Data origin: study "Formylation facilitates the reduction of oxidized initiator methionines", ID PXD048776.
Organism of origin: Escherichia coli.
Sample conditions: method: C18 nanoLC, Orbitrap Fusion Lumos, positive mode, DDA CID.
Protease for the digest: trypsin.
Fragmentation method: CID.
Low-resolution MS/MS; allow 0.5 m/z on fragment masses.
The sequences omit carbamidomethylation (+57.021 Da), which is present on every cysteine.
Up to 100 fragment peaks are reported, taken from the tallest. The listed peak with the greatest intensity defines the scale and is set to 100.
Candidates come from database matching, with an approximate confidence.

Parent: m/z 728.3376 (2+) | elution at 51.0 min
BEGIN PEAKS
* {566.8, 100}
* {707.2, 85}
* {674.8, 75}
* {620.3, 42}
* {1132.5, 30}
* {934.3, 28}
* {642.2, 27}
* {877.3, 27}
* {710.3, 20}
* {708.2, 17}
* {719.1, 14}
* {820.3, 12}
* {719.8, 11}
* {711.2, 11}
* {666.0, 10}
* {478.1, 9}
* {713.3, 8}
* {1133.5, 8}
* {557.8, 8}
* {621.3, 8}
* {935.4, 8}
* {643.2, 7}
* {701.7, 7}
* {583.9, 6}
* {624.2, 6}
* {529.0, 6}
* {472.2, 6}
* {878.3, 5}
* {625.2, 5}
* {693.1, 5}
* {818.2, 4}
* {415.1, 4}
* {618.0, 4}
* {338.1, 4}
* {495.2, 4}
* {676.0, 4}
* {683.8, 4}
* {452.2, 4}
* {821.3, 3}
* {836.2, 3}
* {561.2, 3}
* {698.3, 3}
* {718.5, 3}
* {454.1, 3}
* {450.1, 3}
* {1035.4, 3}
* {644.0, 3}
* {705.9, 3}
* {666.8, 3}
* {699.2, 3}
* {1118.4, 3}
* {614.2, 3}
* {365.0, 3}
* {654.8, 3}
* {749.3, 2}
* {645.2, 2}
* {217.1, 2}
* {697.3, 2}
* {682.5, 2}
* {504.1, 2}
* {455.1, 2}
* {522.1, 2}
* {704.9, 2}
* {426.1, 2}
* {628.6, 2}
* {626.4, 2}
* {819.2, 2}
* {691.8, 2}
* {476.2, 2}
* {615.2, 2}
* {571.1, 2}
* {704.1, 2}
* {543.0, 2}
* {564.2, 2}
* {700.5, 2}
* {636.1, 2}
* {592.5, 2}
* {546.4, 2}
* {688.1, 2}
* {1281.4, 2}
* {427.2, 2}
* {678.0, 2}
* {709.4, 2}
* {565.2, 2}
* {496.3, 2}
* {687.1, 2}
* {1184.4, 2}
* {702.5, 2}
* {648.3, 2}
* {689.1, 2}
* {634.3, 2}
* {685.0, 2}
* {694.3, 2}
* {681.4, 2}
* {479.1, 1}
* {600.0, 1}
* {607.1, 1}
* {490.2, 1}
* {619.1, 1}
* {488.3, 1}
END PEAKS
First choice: no confident match
Precursor neutral mass: 1454.661 Da